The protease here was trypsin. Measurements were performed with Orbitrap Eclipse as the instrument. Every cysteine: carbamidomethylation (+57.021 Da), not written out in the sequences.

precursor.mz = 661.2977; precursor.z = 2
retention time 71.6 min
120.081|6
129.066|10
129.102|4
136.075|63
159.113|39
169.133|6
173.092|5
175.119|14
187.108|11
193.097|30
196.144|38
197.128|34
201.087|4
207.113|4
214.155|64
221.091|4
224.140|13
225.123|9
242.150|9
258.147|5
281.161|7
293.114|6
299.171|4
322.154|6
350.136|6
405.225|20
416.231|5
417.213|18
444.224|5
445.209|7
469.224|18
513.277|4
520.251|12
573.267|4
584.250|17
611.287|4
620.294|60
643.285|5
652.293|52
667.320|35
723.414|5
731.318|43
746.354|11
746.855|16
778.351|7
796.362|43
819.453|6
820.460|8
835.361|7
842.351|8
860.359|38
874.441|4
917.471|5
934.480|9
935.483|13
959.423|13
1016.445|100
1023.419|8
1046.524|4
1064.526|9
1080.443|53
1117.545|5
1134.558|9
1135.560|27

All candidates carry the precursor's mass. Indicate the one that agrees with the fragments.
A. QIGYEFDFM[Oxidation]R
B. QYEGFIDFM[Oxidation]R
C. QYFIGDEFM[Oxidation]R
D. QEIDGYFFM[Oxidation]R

Option A. b and y ions with a match: 10 for A, 4 for B, 3 for C and 3 for D.

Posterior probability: 0.99
Fragment matches: 175.119 (y1+); 322.154 (y2+); 469.224 (y3+); 584.250 (y4+); 731.318 (y5+); 860.359 (y6+); 1023.419 (y7+); 1080.443 (y8+); 242.150 (b2+); 299.171 (b3+); 405.225 (y3-CH4SO+); 520.251 (y4-CH4SO+); 667.320 (y5-CH4SO+); 796.362 (y6-CH4SO+); 842.351 (y6-H2O+); 959.423 (y7-CH4SO+); 1016.445 (y8-CH4SO+); 224.140 (b2-H2O+); 225.123 (b2-NH3+); 281.161 (b3-H2O+); 444.224 (b4-H2O+); 445.209 (b4-NH3+); 573.267 (b5-H2O+); 835.361 (b7-H2O+); 214.155 (a2+); 652.293 (precursor-H2O++); 193.097 (internal GY-CO); 221.091 (internal GY); 293.114 (internal YE); 350.136 (internal GYE); 120.081 (Imm-F); 136.075 (Imm-Y)